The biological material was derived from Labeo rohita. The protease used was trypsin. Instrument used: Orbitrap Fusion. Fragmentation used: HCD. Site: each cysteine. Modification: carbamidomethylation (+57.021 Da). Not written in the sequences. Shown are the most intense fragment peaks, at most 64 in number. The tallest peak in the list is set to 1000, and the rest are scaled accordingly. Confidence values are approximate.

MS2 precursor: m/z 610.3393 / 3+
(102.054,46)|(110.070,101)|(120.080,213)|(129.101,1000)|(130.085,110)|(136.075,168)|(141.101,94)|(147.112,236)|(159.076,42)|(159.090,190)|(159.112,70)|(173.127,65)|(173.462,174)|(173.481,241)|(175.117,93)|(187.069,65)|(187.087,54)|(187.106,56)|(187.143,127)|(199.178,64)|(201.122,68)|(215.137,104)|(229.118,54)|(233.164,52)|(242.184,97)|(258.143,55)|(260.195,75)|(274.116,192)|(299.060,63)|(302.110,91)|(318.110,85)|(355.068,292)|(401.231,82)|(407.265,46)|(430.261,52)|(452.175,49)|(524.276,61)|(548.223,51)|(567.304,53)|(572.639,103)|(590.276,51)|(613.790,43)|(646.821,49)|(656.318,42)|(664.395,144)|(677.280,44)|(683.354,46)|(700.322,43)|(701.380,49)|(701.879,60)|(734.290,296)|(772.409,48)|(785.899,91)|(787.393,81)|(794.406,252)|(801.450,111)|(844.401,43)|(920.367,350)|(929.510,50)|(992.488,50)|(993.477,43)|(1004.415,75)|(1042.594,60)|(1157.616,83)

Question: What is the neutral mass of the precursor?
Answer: Taking the proton mass 1.00728 off the m/z and then multiplying by 3 gives 1827.996 Da.

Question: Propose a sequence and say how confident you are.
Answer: LKGEMLDLQHGSLFLK (prob. 99%)

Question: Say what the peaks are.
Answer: imm E 102.054, imm H 110.070, imm F 120.080, y1-H2O+ 129.101, y1-NH3+ 130.085, b3-H2O++ 141.101, y1+ 147.112, b2+ 242.184, GSL internal 258.143, y2+ 260.195, GEM internal 318.110, y7++ 401.231, y3+ 407.265, y15+++ 572.639, y6+ 664.395, y12++ 701.380, y12++ isotope 701.879, y14-NH3++ 785.899, b7+ 787.393, y14++ 794.406, y7+ 801.450, y8+ 929.510, y9+ 1042.594, y10+ 1157.616